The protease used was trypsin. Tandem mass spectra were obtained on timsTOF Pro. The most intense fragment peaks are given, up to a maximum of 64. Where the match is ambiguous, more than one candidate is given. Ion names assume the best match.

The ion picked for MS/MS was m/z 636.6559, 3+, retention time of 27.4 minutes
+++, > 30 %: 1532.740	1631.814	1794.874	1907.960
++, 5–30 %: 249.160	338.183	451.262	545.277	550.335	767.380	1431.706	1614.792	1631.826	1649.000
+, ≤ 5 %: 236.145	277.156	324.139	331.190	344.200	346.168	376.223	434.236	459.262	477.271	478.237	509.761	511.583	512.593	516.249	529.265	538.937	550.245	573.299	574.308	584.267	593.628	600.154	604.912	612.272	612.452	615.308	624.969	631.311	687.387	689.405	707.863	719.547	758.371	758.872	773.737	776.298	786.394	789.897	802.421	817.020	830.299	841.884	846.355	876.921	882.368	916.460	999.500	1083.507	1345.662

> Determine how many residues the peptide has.
It contains 16 residues.

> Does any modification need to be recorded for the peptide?
No, none.

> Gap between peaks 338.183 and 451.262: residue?
Observed 113.079, residue mass 113.084, matched to leucine or isoleucine (L/I).

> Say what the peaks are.
y2 +YR = 338.183, y3 +I = 451.262, y4 +V = 550.335, y5 +H = 687.387, y5 2+ = 344.200, y6 +D = 802.421, y7 +N = 916.460, y9 2+ +KT = 573.299, y12 +GND = 1431.706, y13 +T = 1532.740, y13 3+ = 511.583, y14 +V = 1631.814, y15 +Y = 1794.874, b2 +IY = 277.156, b3 +V = 376.223, b4 +T = 477.271, y3-NH3 = 434.236, y8-H2O = 999.500, y13-NH3 2+ = 758.371, y14-NH3 = 1614.792, b4-H2O = 459.262, b6-NH3 = 631.311, a2 = 249.160, p = 1907.960, y13-NH3 2+ isotope = 758.872

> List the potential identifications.
IYVTGNDKTNDHVIYR
How sure: high
Alternatives: none found